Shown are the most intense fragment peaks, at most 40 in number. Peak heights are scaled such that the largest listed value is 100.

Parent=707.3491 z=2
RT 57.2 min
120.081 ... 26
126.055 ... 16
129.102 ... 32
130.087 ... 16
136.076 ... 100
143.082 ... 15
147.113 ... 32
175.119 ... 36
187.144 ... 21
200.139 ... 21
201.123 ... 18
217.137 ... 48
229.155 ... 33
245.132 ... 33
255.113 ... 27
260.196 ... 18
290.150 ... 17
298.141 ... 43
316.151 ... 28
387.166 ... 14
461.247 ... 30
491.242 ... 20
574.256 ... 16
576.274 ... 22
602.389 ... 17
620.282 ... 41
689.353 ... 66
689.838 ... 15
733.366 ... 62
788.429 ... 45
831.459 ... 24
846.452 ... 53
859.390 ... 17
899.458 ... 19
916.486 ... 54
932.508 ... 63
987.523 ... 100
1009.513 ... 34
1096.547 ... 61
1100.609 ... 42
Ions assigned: 175.119 is y1 +R, 491.242 is y4 +NMA, 620.282 is y5 +E, 733.366 is y6 +I, 846.452 is y7 +L, 1009.513 is y8 +Y, 1096.547 is y9 +S, 387.166 is b3-H2O, 143.082 is a1, 290.150 is a2, 120.081 is imm F, 136.076 is imm Y
Proposed peptide: (ac)-QFSYLIENMAR
Reliability: leaning, 70%
Observed mass: 1412.684 Da

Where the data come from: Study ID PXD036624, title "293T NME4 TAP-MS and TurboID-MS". This one is from Homo sapiens. Conditions of this sample: strain: HEK293T; material: cells; treatment: bait: NME4. Cleaved with trypsin. Instrument: Q Exactive HF (fragmentation by HCD).